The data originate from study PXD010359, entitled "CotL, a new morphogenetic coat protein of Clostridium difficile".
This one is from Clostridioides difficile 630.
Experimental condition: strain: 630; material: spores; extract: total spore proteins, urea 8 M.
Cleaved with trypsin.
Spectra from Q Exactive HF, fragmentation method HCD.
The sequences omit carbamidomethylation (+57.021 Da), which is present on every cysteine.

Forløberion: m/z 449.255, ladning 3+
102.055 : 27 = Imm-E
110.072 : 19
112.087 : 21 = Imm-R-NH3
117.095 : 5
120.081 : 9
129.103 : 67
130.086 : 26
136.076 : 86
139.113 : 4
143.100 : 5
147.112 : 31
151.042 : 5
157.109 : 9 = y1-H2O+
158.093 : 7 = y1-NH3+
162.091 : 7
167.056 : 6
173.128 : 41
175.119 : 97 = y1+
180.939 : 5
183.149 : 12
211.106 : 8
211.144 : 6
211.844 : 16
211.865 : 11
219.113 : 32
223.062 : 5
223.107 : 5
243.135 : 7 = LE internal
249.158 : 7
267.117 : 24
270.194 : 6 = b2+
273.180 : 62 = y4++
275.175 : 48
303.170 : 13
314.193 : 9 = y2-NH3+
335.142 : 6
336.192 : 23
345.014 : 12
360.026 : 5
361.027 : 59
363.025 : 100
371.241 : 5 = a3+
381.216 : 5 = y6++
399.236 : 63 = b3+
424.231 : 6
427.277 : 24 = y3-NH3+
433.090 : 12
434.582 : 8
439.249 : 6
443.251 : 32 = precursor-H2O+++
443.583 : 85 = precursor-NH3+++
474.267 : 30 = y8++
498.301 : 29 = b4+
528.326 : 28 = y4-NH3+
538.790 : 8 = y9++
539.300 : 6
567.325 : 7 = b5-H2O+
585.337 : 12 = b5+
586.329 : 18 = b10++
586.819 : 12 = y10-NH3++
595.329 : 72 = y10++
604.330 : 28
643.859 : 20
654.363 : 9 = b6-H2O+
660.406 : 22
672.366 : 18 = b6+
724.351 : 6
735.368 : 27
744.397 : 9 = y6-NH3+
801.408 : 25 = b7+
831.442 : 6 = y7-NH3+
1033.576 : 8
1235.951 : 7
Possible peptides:
* RLEVSSETIRR (prob. 0.99)
PTMs: none
Chemical formula: C55H100N20O19
Matched intensity: 46%
Cleavages seen: 8 of 10
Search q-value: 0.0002
Taxon: Clostridioides difficile
Measured neutral mass: 1344.743 Da
Order not shown by the fragments: T8-R10